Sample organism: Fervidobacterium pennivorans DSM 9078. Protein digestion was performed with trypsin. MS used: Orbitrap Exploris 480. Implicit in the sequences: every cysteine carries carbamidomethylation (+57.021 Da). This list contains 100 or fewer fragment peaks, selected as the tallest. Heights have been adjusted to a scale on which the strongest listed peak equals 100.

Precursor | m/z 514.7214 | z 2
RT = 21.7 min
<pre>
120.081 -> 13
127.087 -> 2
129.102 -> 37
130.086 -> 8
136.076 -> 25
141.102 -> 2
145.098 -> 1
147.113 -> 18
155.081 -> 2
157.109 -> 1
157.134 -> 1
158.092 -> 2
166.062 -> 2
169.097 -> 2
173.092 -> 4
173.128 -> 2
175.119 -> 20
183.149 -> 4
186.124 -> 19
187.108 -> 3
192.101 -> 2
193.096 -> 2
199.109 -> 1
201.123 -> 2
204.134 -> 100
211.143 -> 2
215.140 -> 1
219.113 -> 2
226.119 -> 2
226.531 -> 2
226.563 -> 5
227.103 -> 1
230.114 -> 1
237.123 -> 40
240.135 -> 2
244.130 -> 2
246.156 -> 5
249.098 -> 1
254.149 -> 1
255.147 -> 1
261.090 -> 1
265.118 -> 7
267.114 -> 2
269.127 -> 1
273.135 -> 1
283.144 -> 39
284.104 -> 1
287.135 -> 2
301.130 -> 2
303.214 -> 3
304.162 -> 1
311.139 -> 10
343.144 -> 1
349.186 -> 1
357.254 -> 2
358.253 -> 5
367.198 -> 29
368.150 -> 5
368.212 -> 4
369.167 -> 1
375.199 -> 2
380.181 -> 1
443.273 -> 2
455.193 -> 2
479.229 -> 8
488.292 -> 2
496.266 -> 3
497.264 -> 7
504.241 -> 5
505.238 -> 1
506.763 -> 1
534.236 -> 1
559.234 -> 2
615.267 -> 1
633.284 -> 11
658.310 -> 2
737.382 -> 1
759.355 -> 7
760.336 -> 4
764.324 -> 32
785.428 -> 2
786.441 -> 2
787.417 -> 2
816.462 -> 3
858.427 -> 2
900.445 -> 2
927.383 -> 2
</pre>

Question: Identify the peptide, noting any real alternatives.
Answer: TYMEEEAR
Assignment confidence: 99%

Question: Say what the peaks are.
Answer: 175.119 (y_1); 246.156 (y_2); 375.199 (y_3); 504.241 (y_4); 633.284 (y_5); 764.324 (y_6); 927.383 (y_7); 265.118 (b_2); 157.109 (y_1-H2O); 158.092 (y_1-NH3); 455.193 (y_7-H2O++); 237.123 (a_2); 136.076 (immonium Y)